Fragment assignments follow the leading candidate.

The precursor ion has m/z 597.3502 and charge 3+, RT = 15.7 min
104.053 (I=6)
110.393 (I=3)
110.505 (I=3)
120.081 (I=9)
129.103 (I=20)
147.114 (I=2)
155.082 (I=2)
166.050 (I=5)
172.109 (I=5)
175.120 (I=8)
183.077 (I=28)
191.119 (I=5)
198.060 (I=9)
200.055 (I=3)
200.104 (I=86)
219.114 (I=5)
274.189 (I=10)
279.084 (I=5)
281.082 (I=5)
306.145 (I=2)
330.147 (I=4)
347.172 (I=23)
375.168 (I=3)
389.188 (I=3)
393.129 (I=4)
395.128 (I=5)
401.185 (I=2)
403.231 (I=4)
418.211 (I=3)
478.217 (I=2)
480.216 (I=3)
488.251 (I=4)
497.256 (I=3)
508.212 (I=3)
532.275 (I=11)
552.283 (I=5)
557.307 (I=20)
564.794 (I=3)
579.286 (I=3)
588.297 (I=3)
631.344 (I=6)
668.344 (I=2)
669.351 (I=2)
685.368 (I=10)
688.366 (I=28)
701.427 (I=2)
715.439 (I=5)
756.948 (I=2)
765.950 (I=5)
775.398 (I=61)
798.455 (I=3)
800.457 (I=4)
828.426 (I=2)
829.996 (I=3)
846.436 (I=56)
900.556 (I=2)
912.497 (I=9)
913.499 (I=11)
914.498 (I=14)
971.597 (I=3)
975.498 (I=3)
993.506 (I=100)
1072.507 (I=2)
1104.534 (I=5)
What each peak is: 147.114: y1, 715.439: y6, 900.556: y8, 971.597: y9, 701.427: y13 2+, 765.950: y14 2+, 829.996: y15 2+, 389.188: b3, 129.103: y1-H2O, 756.948: y14-H2O 2+, 104.053: Imm-M, 120.081: Imm-F
Putative peptide: MKEFGLIAGKPETIKK (prob. 90%)
Modifications: none; Bonds covered: 7 of 15; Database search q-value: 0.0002; Organism: Acididesulfobacillus acetoxydans; Measured neutral mass: 1789.029 Da

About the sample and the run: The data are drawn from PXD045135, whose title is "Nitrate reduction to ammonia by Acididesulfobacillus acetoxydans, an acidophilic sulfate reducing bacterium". Organism: Acididesulfobacillus acetoxydans. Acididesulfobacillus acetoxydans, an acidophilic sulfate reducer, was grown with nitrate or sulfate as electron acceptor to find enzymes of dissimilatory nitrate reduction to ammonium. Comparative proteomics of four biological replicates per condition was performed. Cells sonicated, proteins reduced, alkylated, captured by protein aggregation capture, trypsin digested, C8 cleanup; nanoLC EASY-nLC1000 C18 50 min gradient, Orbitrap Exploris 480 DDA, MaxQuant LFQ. Sample conditions: strain: DSM 29876; material: cells; medium: anoxic basal medium with glycerol and yeast extract; time: mid-exponential phase; treatment: nitrate as electron acceptor (20 mM nitrate). The digest was prepared with trypsin. Measured on Orbitrap Exploris 480 (HCD).